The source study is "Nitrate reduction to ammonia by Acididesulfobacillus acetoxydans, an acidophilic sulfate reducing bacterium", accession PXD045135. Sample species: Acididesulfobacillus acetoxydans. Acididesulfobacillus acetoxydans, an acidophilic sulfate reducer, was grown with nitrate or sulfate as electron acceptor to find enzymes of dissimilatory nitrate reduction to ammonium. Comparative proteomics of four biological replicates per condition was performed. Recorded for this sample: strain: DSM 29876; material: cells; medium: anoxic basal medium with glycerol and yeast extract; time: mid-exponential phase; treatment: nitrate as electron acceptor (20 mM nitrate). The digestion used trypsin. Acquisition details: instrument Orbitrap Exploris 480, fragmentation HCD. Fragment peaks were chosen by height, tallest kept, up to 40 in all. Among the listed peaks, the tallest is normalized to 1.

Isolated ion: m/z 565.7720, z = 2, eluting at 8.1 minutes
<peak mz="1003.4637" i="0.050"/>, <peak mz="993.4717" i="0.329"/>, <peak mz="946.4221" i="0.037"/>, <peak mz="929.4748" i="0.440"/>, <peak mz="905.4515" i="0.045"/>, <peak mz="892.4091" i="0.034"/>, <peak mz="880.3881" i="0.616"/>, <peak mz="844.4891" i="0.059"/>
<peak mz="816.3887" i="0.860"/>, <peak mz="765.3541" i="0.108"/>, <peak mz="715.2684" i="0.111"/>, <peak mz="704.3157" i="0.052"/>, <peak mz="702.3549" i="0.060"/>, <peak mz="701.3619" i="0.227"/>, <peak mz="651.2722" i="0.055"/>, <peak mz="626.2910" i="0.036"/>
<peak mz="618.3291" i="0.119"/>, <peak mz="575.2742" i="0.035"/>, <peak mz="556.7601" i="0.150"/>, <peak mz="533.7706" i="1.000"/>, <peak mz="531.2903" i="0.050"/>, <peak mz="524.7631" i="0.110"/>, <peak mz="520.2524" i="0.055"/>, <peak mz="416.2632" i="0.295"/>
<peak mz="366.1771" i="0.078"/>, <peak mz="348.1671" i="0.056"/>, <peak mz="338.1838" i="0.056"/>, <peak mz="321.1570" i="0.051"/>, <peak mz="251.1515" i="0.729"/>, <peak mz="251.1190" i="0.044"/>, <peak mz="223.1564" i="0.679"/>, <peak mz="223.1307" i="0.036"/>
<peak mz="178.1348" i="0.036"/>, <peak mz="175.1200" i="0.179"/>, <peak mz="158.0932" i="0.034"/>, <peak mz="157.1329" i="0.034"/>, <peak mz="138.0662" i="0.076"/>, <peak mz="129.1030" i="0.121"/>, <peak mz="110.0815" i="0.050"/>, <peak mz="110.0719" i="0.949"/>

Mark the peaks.
mz,ion
110.0719,H immonium
158.0932,y1-NH3
175.1200,y1
223.1564,a2
251.1515,b2
338.1838,a3
348.1671,b3-H2O
366.1771,b3
416.2632,y3
531.2903,y4
533.7706,parent-CH4SO^2
556.7601,parent-H2O^2
618.3291,y5
651.2722,b6-CH4SO
701.3619,y6-CH4SO
715.2684,b6
765.3541,y6
816.3887,y7-CH4SO
880.3881,y7
929.4748,y8-CH4SO
993.4717,y8

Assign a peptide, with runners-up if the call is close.
HLDM(ox)SDLQR, 0.99

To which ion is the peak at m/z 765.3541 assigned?
Identity of m/z 765.3541: y6 - the last 6 residues (MSDLQR), charge 1+.

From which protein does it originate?
8-amino-7-oxononanoate synthase (DEACI_1361, A0A8S0W2I6), residues 155 to 163.